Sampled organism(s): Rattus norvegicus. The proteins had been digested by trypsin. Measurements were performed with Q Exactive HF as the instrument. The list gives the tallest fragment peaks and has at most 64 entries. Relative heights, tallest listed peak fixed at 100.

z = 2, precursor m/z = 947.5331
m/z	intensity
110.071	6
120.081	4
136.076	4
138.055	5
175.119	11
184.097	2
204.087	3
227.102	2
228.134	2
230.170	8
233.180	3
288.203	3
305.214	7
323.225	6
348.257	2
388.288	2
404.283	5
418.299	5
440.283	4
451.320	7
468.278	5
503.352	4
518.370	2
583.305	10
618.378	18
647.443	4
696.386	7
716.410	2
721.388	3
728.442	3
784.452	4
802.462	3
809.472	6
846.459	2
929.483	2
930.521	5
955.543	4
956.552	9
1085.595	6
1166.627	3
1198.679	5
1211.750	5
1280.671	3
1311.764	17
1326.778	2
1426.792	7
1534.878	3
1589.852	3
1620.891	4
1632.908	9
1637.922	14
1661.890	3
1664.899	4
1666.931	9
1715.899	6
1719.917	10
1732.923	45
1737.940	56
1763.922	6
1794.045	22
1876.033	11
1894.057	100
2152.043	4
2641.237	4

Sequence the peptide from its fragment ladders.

The precursor has m/z 947.5331 and charge 2+, which gives a neutral mass of 1893.052 Da.

Series: y; read from: C-terminus; start: water plus a proton (19.018):
y1 175.119: +156.101 = R
y? 728.442: +553.323 = a gap that this step does not resolve
y? 956.552: +228.110 = perhaps D + L/I, or E + V, or M + P (order unknown)
y? 1085.595: +129.043 = E
y? 1198.679: +113.084 = L/I
y? 1311.764: +113.085 = L/I
y? 1426.792: +115.028 = D
From: last y ion; to: whole peptide (MH+); difference: 467.27 = Y with the terminal +304.21

In the b series, reading runs from the N-terminus and begins at a proton (1.007):
b1 468.278: +467.271 = Y with the terminal +304.21
b2 583.305: +115.027 = D
b3 696.386: +113.081 = L/I
b4 809.472: +113.086 = L/I
b? 1166.627: +357.155 = a gap that this step does not resolve
b? 1280.671: +114.044 = N
b? 1620.891: +340.220 = a gap that this step does not resolve
MH+ minus water minus the last b ion: 255.16 = perhaps R + V (order unknown)

b 1620.891 plus y 175.119 differs from the neutral mass plus two protons by 99.06 = V

Together the steps give (+304.21)-YDLLE[228.110 Da]N[340.220 Da]VR, with each open stretch written as its mass. Mass does not tell L from I, so L stands for either.

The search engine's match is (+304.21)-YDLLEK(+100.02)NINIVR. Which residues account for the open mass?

228.110: K(+100.02), 228.111 by calculation
340.220: INI, 340.211 by calculation
Peptide mass: 1893.053 Da (calculated).

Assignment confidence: 0.90
Fragment ions: 175.119 is y1 | 728.442 is y6 | 956.552 is y7 | 1085.595 is y8 | 1198.679 is y9 | 1311.764 is y10 | 1426.792 is y11 | 468.278 is b1 | 583.305 is b2 | 696.386 is b3 | 809.472 is b4 | 1166.627 is b6 | 1280.671 is b7 | 1620.891 is b10 | 440.283 is a1 | 1894.057 is precursor | 136.076 is imm(Y) | 305.214 is tag ion